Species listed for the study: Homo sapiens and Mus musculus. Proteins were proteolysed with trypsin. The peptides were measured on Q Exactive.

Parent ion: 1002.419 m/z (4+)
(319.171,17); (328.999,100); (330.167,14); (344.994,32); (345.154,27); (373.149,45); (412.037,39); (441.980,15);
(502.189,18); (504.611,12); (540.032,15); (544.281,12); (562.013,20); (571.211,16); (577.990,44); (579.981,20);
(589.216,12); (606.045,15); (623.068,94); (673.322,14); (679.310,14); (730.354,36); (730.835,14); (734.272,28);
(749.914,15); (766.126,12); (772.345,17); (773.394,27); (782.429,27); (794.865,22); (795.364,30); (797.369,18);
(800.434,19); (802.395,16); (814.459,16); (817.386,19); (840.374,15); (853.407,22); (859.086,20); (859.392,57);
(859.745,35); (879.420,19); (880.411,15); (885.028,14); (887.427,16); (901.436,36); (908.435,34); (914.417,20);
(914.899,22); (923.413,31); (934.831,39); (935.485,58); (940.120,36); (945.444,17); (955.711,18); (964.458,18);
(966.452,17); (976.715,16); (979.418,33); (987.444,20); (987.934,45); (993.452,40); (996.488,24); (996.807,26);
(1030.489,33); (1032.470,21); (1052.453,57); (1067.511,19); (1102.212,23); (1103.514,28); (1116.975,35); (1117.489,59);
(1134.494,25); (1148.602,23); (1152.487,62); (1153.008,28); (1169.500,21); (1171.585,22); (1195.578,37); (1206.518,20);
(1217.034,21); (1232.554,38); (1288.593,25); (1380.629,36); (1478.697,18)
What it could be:
  (+42.01)-SGWESYYKTEGDEEAEEEQEENLEASGDYKYSGR - moderate, 80%
Measured neutral mass: 4005.647 Da
What each peak is:
ion	m/z
y3	319.171
a3	345.154
b3	373.149
b4	502.189
b5-H2O	571.211
b5	589.216
y12²⁺	673.322
y13²⁺	730.354
b6-H2O	734.272
y6	773.394
y14²⁺	794.865
y14²⁺+i	795.364
y15²⁺	859.392
y16-H2O²⁺	914.417
y16-NH3²⁺	914.899
y16²⁺	923.413
y8	945.444
y17-NH3²⁺	979.418
y17²⁺	987.934
y9	1032.470
y18²⁺	1052.453
y10	1103.514
y19²⁺	1116.975
y20²⁺	1152.487
y21²⁺	1217.034
y11	1232.554